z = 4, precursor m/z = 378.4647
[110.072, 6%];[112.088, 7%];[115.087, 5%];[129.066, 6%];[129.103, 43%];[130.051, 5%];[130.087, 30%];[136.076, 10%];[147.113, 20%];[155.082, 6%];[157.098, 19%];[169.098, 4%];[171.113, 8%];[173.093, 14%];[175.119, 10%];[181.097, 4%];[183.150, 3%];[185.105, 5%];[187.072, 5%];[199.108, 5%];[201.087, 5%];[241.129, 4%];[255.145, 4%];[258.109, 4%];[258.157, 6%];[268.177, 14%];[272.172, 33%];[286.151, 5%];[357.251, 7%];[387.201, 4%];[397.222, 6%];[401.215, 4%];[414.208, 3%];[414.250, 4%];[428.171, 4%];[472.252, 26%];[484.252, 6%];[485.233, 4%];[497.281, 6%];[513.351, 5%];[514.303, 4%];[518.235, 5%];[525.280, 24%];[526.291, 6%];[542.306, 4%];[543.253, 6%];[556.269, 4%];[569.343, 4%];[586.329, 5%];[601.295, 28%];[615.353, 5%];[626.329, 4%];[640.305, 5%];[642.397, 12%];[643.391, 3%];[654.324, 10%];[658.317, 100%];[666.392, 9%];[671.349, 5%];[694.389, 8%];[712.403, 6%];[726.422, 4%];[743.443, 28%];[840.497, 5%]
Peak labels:
129.10 → y1-H2O+
130.09 → y1-NH3+
743.44 → y6+
525.28 → b4-NH3+
147.11 → y1+
268.18 → b2-NH3+
642.40 → y5+
654.32 → b5-NH3+
694.39 → PTERPL internal
357.25 → y3+
112.09 → imm(R-NH3)
397.22 → b3-NH3+
543.25 → REQE internal
484.25 → PTER internal
840.50 → y7+
671.35 → b5+
513.35 → y4+
414.25 → b3+
542.31 → b4+
726.42 → y6-NH3+
387.20 → TER internal
626.33 → b10++
414.21 → REQ internal
Top hit: KREQEPTERPLK
ID confidence: confident
Mods: none | Calculated mass: 1509.8263 Da | Precursor error: +2.2 ppm | Bond coverage: 9 of 11 | Taxon: Homo sapiens | Neutral mass: 1509.830 Da

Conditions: Taxonomy: Homo sapiens. Experimental condition: strain: HEK293T; material: cells; method: Q Exactive, data-dependent MS/MS. Peptides were generated by digestion with trypsin. Fragmentation mode: HCD.